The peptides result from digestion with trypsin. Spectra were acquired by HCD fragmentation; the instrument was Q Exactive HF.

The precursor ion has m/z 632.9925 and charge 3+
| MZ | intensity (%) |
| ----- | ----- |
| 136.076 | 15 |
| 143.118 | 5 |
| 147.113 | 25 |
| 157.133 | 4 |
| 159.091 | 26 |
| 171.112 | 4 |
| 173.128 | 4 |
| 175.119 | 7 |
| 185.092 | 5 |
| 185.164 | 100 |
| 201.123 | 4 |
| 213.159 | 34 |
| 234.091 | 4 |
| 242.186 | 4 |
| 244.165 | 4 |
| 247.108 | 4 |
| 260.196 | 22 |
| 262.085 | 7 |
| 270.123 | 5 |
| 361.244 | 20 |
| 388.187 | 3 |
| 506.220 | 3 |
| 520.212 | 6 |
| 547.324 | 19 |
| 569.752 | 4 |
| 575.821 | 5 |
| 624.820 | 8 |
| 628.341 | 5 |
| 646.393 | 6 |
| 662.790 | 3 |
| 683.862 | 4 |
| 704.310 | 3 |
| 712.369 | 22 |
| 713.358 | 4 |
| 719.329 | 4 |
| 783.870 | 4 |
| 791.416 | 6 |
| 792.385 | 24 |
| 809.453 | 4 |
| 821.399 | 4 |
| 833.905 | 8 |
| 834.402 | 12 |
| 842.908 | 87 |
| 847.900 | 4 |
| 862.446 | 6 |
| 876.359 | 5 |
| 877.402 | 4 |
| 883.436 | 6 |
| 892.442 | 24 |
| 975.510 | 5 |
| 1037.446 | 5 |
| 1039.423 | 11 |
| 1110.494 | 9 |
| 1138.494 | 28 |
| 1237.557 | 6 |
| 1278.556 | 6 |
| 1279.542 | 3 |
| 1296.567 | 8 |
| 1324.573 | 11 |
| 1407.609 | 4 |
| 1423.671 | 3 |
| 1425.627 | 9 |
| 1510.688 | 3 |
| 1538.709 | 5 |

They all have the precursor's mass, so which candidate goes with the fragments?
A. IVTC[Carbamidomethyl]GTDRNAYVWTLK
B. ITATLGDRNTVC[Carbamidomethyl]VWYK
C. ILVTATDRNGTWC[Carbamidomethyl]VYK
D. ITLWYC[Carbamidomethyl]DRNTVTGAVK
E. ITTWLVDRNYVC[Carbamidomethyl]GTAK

A, IVTC[Carbamidomethyl]GTDRNAYVWTLK. Series b and y, matched ions: 13 for A, 2 for B, 2 for C, 2 for D and 2 for E.

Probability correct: 99%
Peaks accounted for: y1 147.113, y2 260.196, y3 361.244, y4 547.324, y5 646.393, y6 809.453, y9++ 575.821, y11++ 683.862, y12++ 712.369, y13++ 792.385, y14++ 842.908, y15++ 892.442, b2 213.159, y2-H2O 242.186, y10-NH3++ 624.820, y13-NH3++ 783.870, y14-H2O++ 833.905, y14-NH3++ 834.402, y15-H2O++ 883.436, a2 185.164, int(VT-CO) 173.128, int(VT) 201.123, int(TC[Carbamidomethyl]-CO) 234.091, int(TC[Carbamidomethyl]) 262.085, imm. Y 136.076, imm. W 159.091